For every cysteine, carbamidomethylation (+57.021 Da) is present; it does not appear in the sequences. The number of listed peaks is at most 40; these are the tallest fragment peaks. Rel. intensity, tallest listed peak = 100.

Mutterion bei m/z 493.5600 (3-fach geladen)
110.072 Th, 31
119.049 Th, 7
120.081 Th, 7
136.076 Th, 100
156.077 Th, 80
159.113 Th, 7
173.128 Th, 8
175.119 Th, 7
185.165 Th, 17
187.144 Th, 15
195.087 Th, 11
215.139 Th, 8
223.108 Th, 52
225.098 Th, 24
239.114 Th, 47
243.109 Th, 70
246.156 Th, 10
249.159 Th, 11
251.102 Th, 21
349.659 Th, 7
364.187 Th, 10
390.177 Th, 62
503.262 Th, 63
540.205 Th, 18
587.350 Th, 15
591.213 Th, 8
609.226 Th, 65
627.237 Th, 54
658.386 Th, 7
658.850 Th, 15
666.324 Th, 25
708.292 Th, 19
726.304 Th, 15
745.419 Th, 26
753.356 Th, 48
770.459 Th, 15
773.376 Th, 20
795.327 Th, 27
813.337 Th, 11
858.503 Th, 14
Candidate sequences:
- THN[Deamidated]GESVSYLFSH, probability 90%
Mods: deamidation on N3; Molecular formula: C65H91N17O23; Calculated mass: 1477.6474 Da; Error: +7.3 ppm; Intensity explained: 79%; Measured neutral mass: 1477.658 Da; Order not shown by the fragments: T1-H2, N3-E5
Identified fragments:
immonium H: 110.072
immonium F: 120.081
immonium Y: 136.076
y(1): 156.077
internal SY-CO: 223.108
y(2)-H2O: 225.098
b(2): 239.114
y(2): 243.109
internal SY: 251.102
internal SYL: 364.187
y(3): 390.177
y(4): 503.262
b(5): 540.205
b(6)-H2O: 609.226
b(6): 627.237
y(5): 666.324
b(7)-H2O: 708.292
b(7): 726.304
y(6): 753.356
b(8)-H2O: 795.327
b(8): 813.337

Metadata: The sample is from Homo sapiens. Fragmentation method: HCD.